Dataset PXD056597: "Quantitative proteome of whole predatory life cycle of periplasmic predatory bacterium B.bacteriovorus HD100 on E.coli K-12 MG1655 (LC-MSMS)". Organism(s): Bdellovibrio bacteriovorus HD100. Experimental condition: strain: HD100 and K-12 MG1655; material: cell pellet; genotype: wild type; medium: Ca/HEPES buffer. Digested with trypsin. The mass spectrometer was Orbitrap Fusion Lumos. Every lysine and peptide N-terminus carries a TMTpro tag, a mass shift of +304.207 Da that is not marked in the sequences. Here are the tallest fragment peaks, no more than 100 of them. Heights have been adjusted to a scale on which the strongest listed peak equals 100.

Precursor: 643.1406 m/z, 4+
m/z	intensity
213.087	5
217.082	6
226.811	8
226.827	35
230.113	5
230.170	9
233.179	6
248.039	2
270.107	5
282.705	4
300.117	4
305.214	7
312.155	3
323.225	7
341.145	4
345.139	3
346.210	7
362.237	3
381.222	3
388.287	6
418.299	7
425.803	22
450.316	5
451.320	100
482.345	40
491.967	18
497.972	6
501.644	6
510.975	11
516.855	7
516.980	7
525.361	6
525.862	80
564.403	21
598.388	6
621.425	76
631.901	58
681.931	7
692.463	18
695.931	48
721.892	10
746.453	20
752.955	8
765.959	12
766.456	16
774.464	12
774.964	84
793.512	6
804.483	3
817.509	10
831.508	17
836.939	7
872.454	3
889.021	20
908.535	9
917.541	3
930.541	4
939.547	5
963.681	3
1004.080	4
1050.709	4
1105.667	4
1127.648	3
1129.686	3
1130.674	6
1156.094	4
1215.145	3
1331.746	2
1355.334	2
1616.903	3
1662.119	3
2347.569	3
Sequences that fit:
1. IKISPDQTGIDTAGIK (99%)
Elemental formula: C96[13C]21H200N22[15N]6O34
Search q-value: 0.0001
Source protein: Electron transfer flavoprotein subunit beta (etfB, Q6MRQ2)
Organism: Bdellovibrio bacteriovorus
Marked peaks: int. PD at 213.087, int. DT at 217.082, int. QT at 230.113, y2^2 at 282.705, int. SPD at 300.117, intact tag at 305.214, int. PDQ at 341.145, int. DQT at 345.139, b1 at 418.299, b2^2 at 425.803, y1 at 451.320, b3^2 at 482.345, b4-18^2 at 516.855, b4^2 at 525.862, y2 at 564.403, y3 at 621.425, b6^2 at 631.901, y4 at 692.463, b7^2 at 695.931, b8^2 at 746.453, b9-18^2 at 765.959, b9-17^2 at 766.456, b9^2 at 774.964, y5 at 793.512, b10^2 at 831.508, b11^2 at 889.021, y6 at 908.535, b12-18^2 at 930.541, b12^2 at 939.547, b3 at 963.681, b4 at 1050.709